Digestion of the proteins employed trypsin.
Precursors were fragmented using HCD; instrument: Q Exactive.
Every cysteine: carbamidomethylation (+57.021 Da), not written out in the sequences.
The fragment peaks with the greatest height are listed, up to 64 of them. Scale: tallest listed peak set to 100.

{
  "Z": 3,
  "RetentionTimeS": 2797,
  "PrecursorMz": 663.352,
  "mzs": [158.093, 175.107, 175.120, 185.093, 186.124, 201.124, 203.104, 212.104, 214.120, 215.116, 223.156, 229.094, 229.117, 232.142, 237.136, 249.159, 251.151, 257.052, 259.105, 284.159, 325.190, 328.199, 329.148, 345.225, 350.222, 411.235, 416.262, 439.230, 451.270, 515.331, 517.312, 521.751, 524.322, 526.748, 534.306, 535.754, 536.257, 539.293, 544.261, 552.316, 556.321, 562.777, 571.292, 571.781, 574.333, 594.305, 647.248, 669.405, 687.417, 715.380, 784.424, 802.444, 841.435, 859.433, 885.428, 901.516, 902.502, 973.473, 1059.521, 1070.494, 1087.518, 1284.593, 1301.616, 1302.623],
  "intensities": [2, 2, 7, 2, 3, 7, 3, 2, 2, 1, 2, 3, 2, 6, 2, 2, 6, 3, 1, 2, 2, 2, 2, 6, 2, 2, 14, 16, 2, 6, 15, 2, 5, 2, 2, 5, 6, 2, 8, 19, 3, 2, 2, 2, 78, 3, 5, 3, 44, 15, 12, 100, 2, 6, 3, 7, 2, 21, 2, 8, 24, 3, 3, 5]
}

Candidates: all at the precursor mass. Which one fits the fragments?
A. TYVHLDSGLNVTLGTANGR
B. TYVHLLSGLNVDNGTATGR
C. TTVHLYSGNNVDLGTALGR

(C)
Matching the b and y ions to the spectrum gives 2 for A, 2 for B and 18 for C.

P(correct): 99%
Ions assigned: [(158.093, "y1-17"), (175.107, "a2"), (175.120, "y1"), (185.093, "b2-18"), (186.124, "internal NV-28"), (201.124, "internal TV"), (203.104, "b2"), (214.120, "internal NV"), (215.116, "y2-17"), (223.156, "internal HL-28"), (229.094, "internal NN"), (229.117, "internal DL"), (232.142, "y2"), (237.136, "internal VH"), (251.151, "internal HL"), (259.105, "internal SGN"), (284.159, "b3-18"), (328.199, "y3-17"), (329.148, "internal NVD"), (345.225, "y3"), (350.222, "internal VHL"), (411.235, "a4"), (416.262, "y4"), (439.230, "b4"), (451.270, "internal TVHL"), (517.312, "y5"), (524.322, "a5"), (534.306, "b5-18"), (535.754, "b10-17^2"), (536.257, "b10-17^2 isotope"), (544.261, "b10^2"), (552.316, "b5"), (556.321, "y6-18"), (574.333, "y6"), (669.405, "y7-18"), (687.417, "y7"), (715.380, "b6"), (784.424, "y8-18"), (802.444, "y8"), (859.433, "b8"), (901.516, "y9"), (973.473, "b9"), (1059.521, "a10"), (1070.494, "b10-17"), (1087.518, "b10"), (1284.593, "b12-17"), (1301.616, "b12")]